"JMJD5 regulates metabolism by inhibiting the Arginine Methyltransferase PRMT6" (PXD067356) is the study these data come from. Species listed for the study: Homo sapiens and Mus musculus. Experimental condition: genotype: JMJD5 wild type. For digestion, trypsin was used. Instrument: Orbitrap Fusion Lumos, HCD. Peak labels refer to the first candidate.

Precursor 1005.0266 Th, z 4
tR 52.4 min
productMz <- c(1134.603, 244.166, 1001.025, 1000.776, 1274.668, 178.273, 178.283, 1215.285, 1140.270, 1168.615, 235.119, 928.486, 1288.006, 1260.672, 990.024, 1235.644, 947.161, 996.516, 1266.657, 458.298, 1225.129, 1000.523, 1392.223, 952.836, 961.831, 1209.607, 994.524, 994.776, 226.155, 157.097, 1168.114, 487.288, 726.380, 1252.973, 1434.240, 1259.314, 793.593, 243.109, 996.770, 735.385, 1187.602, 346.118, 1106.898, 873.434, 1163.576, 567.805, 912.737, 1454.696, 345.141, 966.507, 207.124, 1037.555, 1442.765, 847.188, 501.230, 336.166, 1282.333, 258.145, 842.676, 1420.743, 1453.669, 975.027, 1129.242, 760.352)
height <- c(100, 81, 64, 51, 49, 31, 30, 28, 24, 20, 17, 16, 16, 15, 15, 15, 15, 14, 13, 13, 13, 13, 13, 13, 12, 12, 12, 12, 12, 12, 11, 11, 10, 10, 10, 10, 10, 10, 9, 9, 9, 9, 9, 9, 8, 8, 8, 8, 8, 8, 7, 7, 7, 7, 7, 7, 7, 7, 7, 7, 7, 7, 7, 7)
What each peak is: y2 244.166, y4 458.298, y9 1037.555, y10 1134.603, y10 2+ 567.805, y11 1235.644, y13 2+ 735.385, b1 157.097, b2 258.145, b4 501.230, b20 2+ 1168.114, b21 2+ 1225.129, b22 2+ 1274.668, b25 3+ 961.831, y2-H2O 226.155, y13-H2O 2+ 726.380, b12-H2O 1420.743, precursor-H2O 4+ 1000.523, precursor-NH3 4+ 1000.776, PH-CO internal 207.124, PH internal 235.119, QN internal 243.109, PHT internal 336.166, TDQ internal 345.141, precursor-NH3 4+ 13C 1001.025, b20 2+ 13C 1168.615
What it could be: {"(carb)-LTDQVMQNPRVLAALQERLDNVPHTPSSYIETLPK": "35%", "something else": "65%"}
Precursor neutral mass: 4016.077 Da